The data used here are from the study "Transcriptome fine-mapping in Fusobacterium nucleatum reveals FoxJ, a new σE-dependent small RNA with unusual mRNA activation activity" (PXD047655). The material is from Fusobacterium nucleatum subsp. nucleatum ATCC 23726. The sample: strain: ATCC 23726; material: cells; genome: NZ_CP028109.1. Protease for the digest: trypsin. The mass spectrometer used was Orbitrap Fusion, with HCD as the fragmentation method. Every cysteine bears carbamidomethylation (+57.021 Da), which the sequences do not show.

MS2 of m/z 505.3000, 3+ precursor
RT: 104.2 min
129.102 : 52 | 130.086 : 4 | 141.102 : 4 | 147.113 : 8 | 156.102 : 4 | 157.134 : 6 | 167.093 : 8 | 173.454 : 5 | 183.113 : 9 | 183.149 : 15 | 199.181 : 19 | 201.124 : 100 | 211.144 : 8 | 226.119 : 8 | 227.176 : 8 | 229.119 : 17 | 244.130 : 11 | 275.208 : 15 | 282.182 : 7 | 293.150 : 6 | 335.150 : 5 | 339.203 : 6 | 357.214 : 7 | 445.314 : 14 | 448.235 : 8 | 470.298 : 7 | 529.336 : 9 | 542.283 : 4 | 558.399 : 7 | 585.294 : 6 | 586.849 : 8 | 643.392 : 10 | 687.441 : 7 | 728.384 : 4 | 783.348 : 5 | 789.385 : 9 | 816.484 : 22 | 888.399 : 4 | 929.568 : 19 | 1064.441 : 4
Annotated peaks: 147.113 (y1), 275.208 (y2), 445.314 (y4), 558.399 (y5), 687.441 (y6), 816.484 (y7), 929.568 (y8), 529.336 (y9++), 586.849 (y10++), 643.392 (y11++), 229.119 (b2), 129.102 (y1-H2O), 130.086 (y1-NH3), 201.124 (a2), 199.181 (internal LL-CO), 227.176 (internal LL), 244.130 (internal DK), 357.214 (internal LDK), 470.298 (internal LLDK)
Sequence: DLLDKIEELGIKK, very strong
Formula: C68H120N16O22
Monoisotopic mass: 1512.8763 Da
Precursor mass error: +1.2 ppm
Backbone bonds with an ion: 10 of 12
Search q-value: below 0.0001
Observed mass: 1512.878 Da
Order taken from the database: D1-L2, G10-I11